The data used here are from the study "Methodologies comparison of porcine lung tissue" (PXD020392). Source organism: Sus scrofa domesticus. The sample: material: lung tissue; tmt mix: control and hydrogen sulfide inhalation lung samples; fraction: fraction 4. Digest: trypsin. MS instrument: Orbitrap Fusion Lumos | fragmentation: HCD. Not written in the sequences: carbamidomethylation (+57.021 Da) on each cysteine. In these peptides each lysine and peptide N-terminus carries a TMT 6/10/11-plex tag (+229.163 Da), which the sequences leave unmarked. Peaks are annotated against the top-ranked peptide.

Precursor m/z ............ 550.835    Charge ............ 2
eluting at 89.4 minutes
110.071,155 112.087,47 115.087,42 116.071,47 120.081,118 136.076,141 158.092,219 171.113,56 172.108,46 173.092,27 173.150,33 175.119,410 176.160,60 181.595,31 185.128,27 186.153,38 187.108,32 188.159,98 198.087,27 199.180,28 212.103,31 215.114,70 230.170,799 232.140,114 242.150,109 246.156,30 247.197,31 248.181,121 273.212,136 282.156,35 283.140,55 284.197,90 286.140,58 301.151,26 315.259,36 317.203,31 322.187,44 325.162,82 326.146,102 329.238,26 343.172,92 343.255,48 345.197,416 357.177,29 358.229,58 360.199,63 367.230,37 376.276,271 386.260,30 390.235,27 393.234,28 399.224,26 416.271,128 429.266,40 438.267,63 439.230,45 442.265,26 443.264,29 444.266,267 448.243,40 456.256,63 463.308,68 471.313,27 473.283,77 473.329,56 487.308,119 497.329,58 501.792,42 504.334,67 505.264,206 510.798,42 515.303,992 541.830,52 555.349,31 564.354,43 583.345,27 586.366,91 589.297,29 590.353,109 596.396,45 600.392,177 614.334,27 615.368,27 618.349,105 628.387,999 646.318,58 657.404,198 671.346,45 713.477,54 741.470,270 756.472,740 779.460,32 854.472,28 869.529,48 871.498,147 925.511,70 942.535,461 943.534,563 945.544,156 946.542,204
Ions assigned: 175.119 [y1] | 232.140 [y2] | 360.199 [y3] | 473.283 [y4] | 586.366 [y5] | 657.404 [y6] | 756.472 [y7] | 345.197 [b1] | 444.266 [b2] | 515.303 [b3] | 628.387 [b4] | 741.470 [b5] | 869.529 [b6] | 158.092 [y1-NH3] | 215.114 [y2-NH3] | 343.172 [y3-NH3] | 456.256 [y4-NH3] | 317.203 [a1] | 416.271 [a2] | 487.308 [a3] | 600.392 [a4] | 713.477 [a5] | 541.830 [p-H2O²⁺] | 171.113 [internal-VA] | 185.128 [internal-AL] | 242.150 [internal-LQ] | 284.197 [internal-VAL] | 112.087 [imm(R-NH3)] | 230.170 [intact tag]
Best hit: DVALLQGR - confident
PTMs: only the fixed ones
Share of listed intensity explained: 56%
Cleavages seen: 7 of 7
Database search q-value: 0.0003
Observed mass: 1099.655 Da
Residues whose order the peaks leave open: none